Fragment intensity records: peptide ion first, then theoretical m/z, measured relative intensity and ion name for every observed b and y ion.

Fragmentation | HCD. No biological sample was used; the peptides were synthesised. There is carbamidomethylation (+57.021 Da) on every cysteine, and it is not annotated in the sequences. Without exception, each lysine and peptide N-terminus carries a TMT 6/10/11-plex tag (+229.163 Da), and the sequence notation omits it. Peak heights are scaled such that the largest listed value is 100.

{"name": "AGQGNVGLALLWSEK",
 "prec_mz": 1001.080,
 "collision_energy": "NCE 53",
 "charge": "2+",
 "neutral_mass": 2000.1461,
 "m_z": [997.563, 926.526, 813.442, 778.430, 756.420, 657.352, 592.350, 543.309, 505.318, 486.287, 376.276, 358.229, 301.207],
 "RelativeIntensity": [11, 20, 61, 5, 26, 100, 11, 34, 10, 53, 29, 53, 76],
 "ann": ["b9", "b8", "b7", "y4", "b6", "b5", "y3", "b4", "y2", "b3", "y1", "b2", "b1"]}

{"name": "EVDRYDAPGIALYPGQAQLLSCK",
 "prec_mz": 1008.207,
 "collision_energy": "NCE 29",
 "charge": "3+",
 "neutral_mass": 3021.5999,
 "m_z": [1692.879, 1529.816, 1493.798, 1416.732, 1345.695, 1332.704, 1330.735, 1233.682, 1232.611, 1087.558, 1078.537, 1048.602, 1023.528, 1008.561, 977.565, 849.507, 846.943, 765.412, 747.403, 736.422, 708.870, 673.351, 665.871, 623.338, 616.809, 573.308, 536.306, 504.253, 376.276],
 "RelativeIntensity": [4, 3, 2, 2, 1, 2, 13, 2, 1, 1, 1, 3, 2, 100, 3, 4, 10, 13, 2, 6, 12, 4, 6, 8, 1, 1, 3, 5, 4],
 "ann": ["b13", "b12", "y11", "b11", "b10", "y22++", "y10", "y9", "b9", "b18++", "b7", "y7", "b17++", "y17++", "y6", "y5", "b13++", "b12++", "y11++", "y4", "b11++", "b10++", "y10++", "y3", "b9++", "b3", "y2", "b6++", "y1"]}

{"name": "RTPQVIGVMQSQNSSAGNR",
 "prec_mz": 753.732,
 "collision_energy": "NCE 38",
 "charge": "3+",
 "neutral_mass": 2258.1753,
 "m_z": [1335.607, 1211.713, 1179.517, 1080.673, 1048.477, 981.604, 920.418, 833.386, 811.499, 712.430, 705.327, 670.390, 606.360, 591.284, 584.372, 540.840, 504.252, 491.306, 487.319, 462.795, 417.220, 406.253, 386.271, 356.719, 346.183, 292.690, 244.163, 175.119],
 "RelativeIntensity": [14, 7, 15, 10, 21, 40, 37, 7, 26, 35, 19, 6, 12, 23, 22, 24, 22, 66, 7, 21, 26, 43, 24, 100, 16, 13, 20, 85],
 "ann": ["y13", "b9", "y11", "b8", "y10", "b7", "y9", "y8", "b5", "b4", "y7", "b10++", "b9++", "y6", "b3", "b8++", "y5", "b7++", "b2", "b6++", "y4", "b5++", "b1", "b4++", "y3", "b3++", "b2++", "y1"]}

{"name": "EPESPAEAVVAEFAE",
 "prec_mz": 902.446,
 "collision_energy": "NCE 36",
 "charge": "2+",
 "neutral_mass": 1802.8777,
 "m_z": [1309.684, 1238.647, 1139.578, 1040.510, 969.473, 840.430, 672.340, 585.308, 366.166, 359.213, 219.098, 148.060],
 "RelativeIntensity": [7, 13, 57, 100, 43, 30, 83, 39, 7, 37, 15, 15],
 "ann": ["b11", "b10", "b9", "b8", "b7", "b6", "b4", "b3", "y3", "b1", "y2", "y1"]}

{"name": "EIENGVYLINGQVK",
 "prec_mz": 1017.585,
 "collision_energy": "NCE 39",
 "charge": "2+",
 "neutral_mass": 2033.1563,
 "m_z": [1433.831, 1374.747, 1319.788, 1260.704, 1163.699, 1147.620, 1034.536, 1000.635, 887.551, 871.472, 774.467, 772.404, 715.382, 660.424, 603.403, 601.339, 475.344, 472.297, 376.276, 359.213],
 "RelativeIntensity": [5, 5, 7, 13, 16, 35, 50, 15, 24, 66, 45, 60, 30, 35, 10, 47, 36, 44, 83, 100],
 "ann": ["y11", "b10", "y10", "b9", "y8", "b8", "b7", "y7", "y6", "b6", "y5", "b5", "b4", "y4", "y3", "b3", "y2", "b2", "y1", "b1"]}

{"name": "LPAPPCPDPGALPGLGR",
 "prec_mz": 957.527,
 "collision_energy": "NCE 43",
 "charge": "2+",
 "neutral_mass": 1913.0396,
 "m_z": [1571.800, 1306.657, 1077.560, 1049.574, 865.480, 837.494, 740.441, 702.359, 683.420, 612.383, 511.344, 499.299, 440.307, 419.251, 343.254, 232.140, 175.119],
 "RelativeIntensity": [2, 2, 2, 4, 2, 100, 2, 3, 2, 2, 13, 17, 10, 1, 30, 2, 6],
 "ann": ["y16", "y13", "b8", "y11", "b6", "y9", "y8", "y14++", "y7", "y6", "b3", "y5", "b2", "y9++", "b1", "y2", "y1"]}

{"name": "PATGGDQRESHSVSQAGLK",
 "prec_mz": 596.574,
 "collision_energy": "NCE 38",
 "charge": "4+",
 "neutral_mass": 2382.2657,
 "m_z": [832.509, 776.389, 745.477, 728.378, 726.855, 683.339, 617.418, 614.810, 589.625, 571.294, 546.939, 546.381, 517.929, 499.308, 489.360, 484.906, 455.895, 376.276],
 "RelativeIntensity": [33, 12, 14, 62, 34, 15, 85, 26, 16, 9, 25, 100, 8, 9, 25, 57, 26, 89],
 "ann": ["y6", "b13++", "y5", "b6", "b12++", "b11++", "y4", "b10++", "b15+++", "b9++", "b14+++", "y3", "b13+++", "b3", "y2", "b12+++", "b11+++", "y1"]}

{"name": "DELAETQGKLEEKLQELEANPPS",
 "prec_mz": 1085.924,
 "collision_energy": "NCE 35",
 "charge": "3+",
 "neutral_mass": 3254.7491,
 "m_z": [1478.808, 1456.287, 1430.789, 1421.786, 1391.766, 1386.268, 1321.746, 1299.705, 1265.204, 1200.683, 1136.654, 1080.112, 1016.510, 901.483, 888.451, 836.962, 787.404, 772.440, 715.898, 658.361, 587.324, 474.240, 414.198, 345.197, 300.155, 203.103],
 "RelativeIntensity": [14, 2, 2, 6, 2, 10, 4, 1, 10, 6, 4, 4, 2, 4, 3, 5, 7, 2, 4, 5, 7, 9, 3, 9, 100, 43],
 "ann": ["b20++", "y22++", "b9", "b19++", "y21++", "b18++", "b17++", "y19++", "b16++", "b15++", "b14++", "b13++", "b7", "b12++", "b6", "b11++", "b5", "b10++", "b9++", "b4", "b3", "b2", "y4", "b1", "y3", "y2"]}